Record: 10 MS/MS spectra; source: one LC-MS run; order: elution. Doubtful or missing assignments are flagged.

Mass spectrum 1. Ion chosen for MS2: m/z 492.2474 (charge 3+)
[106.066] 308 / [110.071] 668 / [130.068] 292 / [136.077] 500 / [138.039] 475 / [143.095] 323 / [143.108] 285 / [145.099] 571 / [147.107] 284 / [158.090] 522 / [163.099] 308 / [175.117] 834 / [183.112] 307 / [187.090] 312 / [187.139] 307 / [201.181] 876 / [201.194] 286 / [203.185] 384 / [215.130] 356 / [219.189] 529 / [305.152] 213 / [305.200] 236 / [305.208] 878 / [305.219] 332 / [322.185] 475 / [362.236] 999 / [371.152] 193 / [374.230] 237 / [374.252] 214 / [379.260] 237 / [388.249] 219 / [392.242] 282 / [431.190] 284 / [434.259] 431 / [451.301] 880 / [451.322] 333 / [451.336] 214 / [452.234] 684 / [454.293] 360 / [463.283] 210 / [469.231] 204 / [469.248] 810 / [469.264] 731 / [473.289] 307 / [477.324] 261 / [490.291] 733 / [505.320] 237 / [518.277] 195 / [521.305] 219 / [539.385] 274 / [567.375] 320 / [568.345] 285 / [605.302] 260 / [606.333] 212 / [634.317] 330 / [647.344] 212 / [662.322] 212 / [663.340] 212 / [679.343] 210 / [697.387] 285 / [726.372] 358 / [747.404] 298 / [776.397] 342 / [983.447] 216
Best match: [iTRAQ8plex]-GQDGNEVFFR with an M+2 precursor (confidence 0.90); or [iTRAQ8plex]-GQDGN[Deamidated]EVFFR with an M+1 precursor (confidence 0.05)
Share of listed intensity explained: 28%; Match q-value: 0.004
Ion assignments (top candidate): 158.09 y_1-NH3+; 175.12 y_1+; 305.21 whole tag; 322.19 y_2+; 362.24 b_1+; 452.23 y_3-NH3+; 469.25 y_3+; 490.29 b_2+; 679.34 y_5-H2O+; 776.40 b_5+; 983.45 y_8+

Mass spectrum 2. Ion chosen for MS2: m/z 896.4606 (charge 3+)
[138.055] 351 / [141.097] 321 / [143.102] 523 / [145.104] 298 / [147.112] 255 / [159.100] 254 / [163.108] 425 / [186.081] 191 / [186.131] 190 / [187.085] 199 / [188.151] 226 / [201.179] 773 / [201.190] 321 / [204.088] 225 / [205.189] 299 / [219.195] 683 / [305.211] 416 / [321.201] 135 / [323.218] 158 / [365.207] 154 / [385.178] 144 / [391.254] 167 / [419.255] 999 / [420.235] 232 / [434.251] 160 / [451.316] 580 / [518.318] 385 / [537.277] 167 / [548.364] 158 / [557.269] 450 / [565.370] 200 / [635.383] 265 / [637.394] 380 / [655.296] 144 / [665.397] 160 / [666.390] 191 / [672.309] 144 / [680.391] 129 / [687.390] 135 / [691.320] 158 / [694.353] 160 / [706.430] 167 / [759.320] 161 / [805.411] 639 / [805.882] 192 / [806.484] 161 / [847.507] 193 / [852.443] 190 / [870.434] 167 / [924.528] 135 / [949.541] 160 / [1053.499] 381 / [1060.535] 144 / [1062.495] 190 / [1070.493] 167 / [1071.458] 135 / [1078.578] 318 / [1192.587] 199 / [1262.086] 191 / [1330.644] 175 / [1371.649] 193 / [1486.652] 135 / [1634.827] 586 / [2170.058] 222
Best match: [iTRAQ8plex]-NVFWSN[Deamidated]GREVDEPTADNK[iTRAQ8plex] (confidence 0.85); or other (confidence 0.15)
Share of listed intensity explained: 31%
Ion assignments: 391.25 a_1+; 419.26 b_1+; 451.32 y_1+; 518.32 b_2+; 565.37 y_2+; 637.39 a_3+; 665.40 b_3+; 680.39 y_3+; 805.41 b_11++; 949.54 y_6+; 1053.50 b_16-NH3++; 1078.58 y_7+; 1634.83 y_12+; 2170.06 y_16+

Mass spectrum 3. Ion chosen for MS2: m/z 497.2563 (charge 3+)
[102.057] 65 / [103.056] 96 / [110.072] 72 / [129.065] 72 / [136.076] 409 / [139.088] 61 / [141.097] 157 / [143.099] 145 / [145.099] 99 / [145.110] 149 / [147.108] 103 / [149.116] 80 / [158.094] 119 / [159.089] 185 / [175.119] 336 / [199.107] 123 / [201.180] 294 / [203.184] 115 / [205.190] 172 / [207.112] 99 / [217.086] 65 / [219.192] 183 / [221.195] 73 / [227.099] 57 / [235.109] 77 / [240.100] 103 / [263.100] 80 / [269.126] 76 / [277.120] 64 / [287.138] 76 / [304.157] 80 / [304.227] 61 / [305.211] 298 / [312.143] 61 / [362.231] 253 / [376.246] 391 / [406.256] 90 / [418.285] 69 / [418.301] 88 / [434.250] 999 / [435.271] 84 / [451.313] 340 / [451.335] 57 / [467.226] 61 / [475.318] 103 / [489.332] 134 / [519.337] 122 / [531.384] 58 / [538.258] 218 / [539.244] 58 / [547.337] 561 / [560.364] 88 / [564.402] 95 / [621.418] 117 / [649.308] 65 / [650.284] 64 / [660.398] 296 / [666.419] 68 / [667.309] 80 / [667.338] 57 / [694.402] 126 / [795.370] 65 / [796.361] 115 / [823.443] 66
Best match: [iTRAQ8plex]-ELFEQAYER with an M+1 precursor (confidence 0.80); or [iTRAQ8plex]-ELFEQ[Deamidated]AYER (confidence 0.15)
Ion assignments (top candidate): 136.08 imm. Y; 158.09 y_1-NH3+; 175.12 y_1+; 287.14 y_2-NH3+; 304.16 y_2+; 305.21 whole tag; 406.26 a_1+; 434.25 b_1+; 467.23 y_3+; 519.34 a_2+; 538.26 y_4+; 547.34 b_2+; 666.42 a_3+; 694.40 b_3+; 795.37 y_6+; 823.44 b_4+

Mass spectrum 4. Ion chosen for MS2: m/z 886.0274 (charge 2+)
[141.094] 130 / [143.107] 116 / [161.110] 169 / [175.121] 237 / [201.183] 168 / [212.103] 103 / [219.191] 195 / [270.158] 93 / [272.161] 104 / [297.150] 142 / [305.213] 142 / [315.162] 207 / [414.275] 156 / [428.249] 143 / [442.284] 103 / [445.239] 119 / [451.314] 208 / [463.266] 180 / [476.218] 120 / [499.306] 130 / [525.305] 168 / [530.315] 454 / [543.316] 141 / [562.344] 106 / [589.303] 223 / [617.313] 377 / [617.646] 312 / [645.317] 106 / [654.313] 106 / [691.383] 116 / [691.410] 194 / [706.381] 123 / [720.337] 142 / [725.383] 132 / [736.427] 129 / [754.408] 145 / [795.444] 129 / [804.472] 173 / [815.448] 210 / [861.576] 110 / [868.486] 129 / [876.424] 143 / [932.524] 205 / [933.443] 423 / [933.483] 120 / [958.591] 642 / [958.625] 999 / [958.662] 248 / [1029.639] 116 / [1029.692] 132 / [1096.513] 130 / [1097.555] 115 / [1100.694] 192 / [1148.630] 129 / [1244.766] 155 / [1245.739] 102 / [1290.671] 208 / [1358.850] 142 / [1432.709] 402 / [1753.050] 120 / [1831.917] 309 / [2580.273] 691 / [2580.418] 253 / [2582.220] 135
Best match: VNTVLGSAAPPLTVK[iTRAQ8plex] (confidence 0.75); or other (confidence 0.25)
Ion assignments: 297.15 b_3-H2O+; 305.21 whole tag; 315.16 b_3+; 451.31 y_1+; 725.38 b_8-NH3+; 795.44 b_9-H2O+; 861.58 y_5+; 958.63 y_6+; 1100.69 y_8+; 1244.77 y_10+

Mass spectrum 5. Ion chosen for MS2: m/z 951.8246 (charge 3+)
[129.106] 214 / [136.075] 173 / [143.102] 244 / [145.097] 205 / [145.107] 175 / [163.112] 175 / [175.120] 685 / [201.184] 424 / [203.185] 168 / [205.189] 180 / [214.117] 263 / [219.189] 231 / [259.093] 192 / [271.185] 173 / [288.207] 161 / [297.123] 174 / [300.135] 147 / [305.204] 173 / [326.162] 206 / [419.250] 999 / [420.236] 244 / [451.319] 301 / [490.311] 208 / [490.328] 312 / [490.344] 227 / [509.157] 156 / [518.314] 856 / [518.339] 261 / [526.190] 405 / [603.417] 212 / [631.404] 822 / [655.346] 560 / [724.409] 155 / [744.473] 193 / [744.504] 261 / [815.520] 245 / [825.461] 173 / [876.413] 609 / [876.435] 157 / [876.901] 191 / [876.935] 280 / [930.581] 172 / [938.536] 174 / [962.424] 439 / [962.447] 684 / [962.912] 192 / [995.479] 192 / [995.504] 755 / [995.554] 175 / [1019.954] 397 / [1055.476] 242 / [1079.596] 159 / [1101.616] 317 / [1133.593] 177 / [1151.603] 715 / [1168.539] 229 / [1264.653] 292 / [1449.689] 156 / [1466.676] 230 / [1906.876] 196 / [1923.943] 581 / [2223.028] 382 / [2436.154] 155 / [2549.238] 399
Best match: [iTRAQ8plex]-NVIIAN[Deamidated]GDGVEEADRPNEGFYIR (confidence 0.80); or [iTRAQ8plex]-NVIIANGDGVEEADRPNEGFYIR with an M+1 precursor (confidence 0.10)
Ion assignments (top candidate): 136.08 imm. Y; 175.12 y_1+; 259.09 int(EE); 288.21 y_2+; 419.25 b_1+; 490.33 a_2+; 518.31 b_2+; 603.42 a_3+; 631.40 b_3+; 655.35 y_5+; 744.50 b_4+; 815.52 b_5+; 876.41 y_15++; 962.45 y_17++; 995.50 y_8+; 1019.95 y_18++; 1055.48 y_19++; 1133.59 y_9-H2O+; 1151.60 y_9+; 1168.54 y_21++; 1449.69 y_12-NH3+; 1466.68 y_12+; 1906.88 y_17-NH3+; 2223.03 y_20+; 2549.24 b_21-NH3+

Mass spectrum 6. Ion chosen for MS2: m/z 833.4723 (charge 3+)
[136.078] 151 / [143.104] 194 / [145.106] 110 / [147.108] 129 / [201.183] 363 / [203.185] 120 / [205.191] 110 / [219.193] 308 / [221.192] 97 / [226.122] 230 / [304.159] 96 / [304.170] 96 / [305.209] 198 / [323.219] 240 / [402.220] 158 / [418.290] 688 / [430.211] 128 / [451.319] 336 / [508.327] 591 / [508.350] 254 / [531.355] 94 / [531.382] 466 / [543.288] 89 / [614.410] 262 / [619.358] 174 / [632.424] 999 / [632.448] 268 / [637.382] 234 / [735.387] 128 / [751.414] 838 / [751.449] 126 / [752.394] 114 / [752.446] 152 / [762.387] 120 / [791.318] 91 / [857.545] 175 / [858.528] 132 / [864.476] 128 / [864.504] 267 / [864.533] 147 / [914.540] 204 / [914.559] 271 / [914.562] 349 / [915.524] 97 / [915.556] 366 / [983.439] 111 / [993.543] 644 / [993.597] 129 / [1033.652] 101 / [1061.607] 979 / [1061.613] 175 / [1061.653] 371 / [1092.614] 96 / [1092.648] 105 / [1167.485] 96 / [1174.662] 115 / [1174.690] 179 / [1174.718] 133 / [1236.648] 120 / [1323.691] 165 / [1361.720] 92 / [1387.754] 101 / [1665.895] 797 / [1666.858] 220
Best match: [iTRAQ8plex]-ILTPQGFISGSVEINEGK[iTRAQ8plex] with an M+1 precursor (confidence 0.90)
Share of listed intensity explained: 45%
Ion assignments: 305.21 whole tag; 418.29 b_1+; 451.32 y_1+; 508.33 y_2+; 531.38 b_2+; 543.29 int(PQGFI); 614.41 b_3-H2O+; 619.36 y_3-H2O+; 632.42 b_3+; 637.38 y_3+; 751.41 y_4+; 857.55 b_5+; 864.50 y_5+; 914.56 b_6+; 993.54 y_6+; 1061.61 b_7+; 1092.61 y_7+; 1174.72 b_8+; 1236.65 y_9+; 1323.69 y_10+; 1387.75 b_11-H2O+

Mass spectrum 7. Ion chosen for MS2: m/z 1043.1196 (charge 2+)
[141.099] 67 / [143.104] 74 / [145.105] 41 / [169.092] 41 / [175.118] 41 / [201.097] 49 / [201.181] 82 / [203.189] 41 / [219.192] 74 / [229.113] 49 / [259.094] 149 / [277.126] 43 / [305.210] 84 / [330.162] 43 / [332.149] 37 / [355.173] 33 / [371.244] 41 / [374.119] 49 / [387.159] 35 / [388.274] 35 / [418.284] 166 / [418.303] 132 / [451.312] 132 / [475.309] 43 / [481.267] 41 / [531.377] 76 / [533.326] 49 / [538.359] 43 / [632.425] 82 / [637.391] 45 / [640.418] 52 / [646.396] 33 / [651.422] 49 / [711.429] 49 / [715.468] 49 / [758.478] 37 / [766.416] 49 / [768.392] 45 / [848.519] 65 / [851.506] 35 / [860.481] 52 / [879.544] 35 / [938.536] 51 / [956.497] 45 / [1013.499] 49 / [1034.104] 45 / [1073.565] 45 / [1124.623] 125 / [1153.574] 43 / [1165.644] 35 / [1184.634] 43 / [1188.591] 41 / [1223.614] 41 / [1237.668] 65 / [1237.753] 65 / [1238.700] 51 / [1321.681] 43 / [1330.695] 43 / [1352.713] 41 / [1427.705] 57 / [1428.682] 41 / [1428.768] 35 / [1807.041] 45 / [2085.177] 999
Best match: [iTRAQ8plex]-ILTTNLWSAELSK[iTRAQ8plex] with an M+1 precursor (confidence 0.85); or [iTRAQ8plex]-ILTTN[Deamidated]LWSAELSK[iTRAQ8plex] (confidence 0.10)
Share of listed intensity explained: 20%; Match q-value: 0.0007
Ion assignments (top candidate): 305.21 whole tag; 418.30 b_1+; 451.31 y_1+; 531.38 b_2+; 538.36 y_2+; 632.43 b_3+; 651.42 y_3+; 715.47 b_4-H2O+; 851.51 y_5+; 938.54 y_6+; 1034.10 prec-NH3++; 1124.62 y_7+

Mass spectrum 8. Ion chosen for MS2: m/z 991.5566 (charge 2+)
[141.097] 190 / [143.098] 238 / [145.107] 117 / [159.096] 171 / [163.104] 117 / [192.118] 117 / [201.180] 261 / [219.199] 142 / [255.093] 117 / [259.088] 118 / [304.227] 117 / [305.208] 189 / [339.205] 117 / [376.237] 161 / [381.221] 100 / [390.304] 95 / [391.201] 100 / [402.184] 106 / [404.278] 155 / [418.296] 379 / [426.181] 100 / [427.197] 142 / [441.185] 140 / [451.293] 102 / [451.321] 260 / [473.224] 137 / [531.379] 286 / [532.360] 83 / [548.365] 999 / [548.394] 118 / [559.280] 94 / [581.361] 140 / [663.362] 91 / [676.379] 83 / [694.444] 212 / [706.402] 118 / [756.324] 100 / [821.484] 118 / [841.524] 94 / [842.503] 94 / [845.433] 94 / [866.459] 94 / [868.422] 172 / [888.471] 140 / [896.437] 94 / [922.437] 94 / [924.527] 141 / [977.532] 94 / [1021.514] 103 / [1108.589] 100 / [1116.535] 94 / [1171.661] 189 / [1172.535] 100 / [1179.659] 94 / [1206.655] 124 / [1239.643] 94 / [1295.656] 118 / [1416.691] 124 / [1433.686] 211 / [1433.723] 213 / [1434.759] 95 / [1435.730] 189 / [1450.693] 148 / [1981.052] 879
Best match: [iTRAQ8plex]-LLYFSENFDPK[iTRAQ8plex] with an M+1 precursor (confidence 0.99)
Share of listed intensity explained: 30%; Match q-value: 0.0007
Ion assignments: 390.30 a_1+; 418.30 b_1+; 451.32 y_1+; 531.38 b_2+; 548.37 y_2+; 694.44 b_3+; 841.52 b_4+; 924.53 y_5+; 1416.69 b_9-NH3+; 1433.69 y_9-NH3+; 1433.72 b_9+; 1450.69 y_9+

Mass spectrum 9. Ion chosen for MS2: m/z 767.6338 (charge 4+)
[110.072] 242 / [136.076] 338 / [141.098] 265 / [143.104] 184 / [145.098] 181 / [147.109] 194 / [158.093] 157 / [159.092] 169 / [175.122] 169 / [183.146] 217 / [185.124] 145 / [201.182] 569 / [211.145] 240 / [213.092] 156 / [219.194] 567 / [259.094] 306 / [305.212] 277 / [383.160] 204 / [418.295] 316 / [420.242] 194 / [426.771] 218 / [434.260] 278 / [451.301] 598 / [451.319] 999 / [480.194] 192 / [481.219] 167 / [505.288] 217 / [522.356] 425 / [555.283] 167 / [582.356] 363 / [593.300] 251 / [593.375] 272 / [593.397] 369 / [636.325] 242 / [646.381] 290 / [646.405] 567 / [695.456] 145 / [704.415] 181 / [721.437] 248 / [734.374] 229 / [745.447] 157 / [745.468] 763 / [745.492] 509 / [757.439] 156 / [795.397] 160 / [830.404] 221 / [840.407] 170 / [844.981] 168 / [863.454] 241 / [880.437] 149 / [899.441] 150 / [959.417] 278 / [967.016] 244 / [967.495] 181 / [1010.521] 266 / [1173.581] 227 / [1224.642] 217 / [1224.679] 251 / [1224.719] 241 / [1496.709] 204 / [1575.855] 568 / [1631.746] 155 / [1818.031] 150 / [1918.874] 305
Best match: [iTRAQ8plex]-EAMVAGFYHEGYEEPLLMLMK[iTRAQ8plex] with an M+1 precursor (confidence 0.99)
Share of listed intensity explained: 26%; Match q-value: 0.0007
Ion assignments: 110.07 imm. H; 136.08 imm. Y; 305.21 whole tag; 434.26 b_1+; 451.32 y_1+; 505.29 b_2+; 582.36 y_2+; 636.33 b_3+; 695.46 y_3+; 830.40 b_12++; 863.45 b_6+; 959.42 b_14++; 1010.52 b_7+; 1173.58 b_8+; 1496.71 b_11+

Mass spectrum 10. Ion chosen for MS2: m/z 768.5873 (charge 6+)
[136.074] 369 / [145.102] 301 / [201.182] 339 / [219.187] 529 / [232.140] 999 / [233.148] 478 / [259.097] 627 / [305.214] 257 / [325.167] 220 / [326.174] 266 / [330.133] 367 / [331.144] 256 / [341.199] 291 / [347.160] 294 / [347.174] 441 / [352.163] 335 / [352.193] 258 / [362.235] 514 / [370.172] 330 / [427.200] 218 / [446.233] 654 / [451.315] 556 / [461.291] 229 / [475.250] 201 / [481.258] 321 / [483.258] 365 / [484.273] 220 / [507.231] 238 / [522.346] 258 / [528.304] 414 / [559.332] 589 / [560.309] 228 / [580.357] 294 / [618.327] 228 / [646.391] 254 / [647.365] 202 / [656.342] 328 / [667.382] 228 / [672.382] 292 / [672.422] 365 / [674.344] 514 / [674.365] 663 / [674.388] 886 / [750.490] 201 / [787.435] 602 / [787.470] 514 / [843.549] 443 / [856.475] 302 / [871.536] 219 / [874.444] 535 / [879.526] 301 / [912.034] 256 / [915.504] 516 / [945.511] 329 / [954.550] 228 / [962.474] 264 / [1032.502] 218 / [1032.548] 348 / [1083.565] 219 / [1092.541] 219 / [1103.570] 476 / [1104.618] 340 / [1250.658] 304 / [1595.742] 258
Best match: [iTRAQ8plex]-GPSQIQPSILK[iTRAQ8plex]PDITAPGTNILAAYSLFASASDILVDGR with an M+1 precursor (confidence 0.45); or [iTRAQ8plex]-GPSQIQPSILK[iTRAQ8plex]PDITAPGTN[Deamidated]ILAAYSLFASASDILVDGR (confidence 0.25); or [iTRAQ8plex]-GPSQIQ[Deamidated]PSILK[iTRAQ8plex]PDITAPGTNILAAYSLFASASDILVDGR (confidence 0.20)
Ion assignments (top candidate): 136.07 imm. Y; 232.14 y_2+; 305.21 whole tag; 326.17 int(PDI); 347.17 y_3+; 362.24 b_1+; 370.17 int(PGTN); 446.23 y_4+; 483.26 int(PGTNI); 528.30 b_3-H2O+; 559.33 y_5+; 674.39 b_4+; 787.44 y_7+; 787.47 b_5+; 879.53 b_11++; 915.50 b_6+; 945.51 y_9+; 1032.55 y_10+; 1103.57 y_11+; 1250.66 y_12+

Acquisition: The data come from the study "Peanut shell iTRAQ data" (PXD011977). The biological material was derived from Arachis hypogaea. Sample conditions: run type: fraction series; material: shell; extract: high-pH reversed-phase peptide fraction; itraq channels: mixed treatment conditions. The peptides result from digestion with trypsin. Acquired on TripleTOF 5600.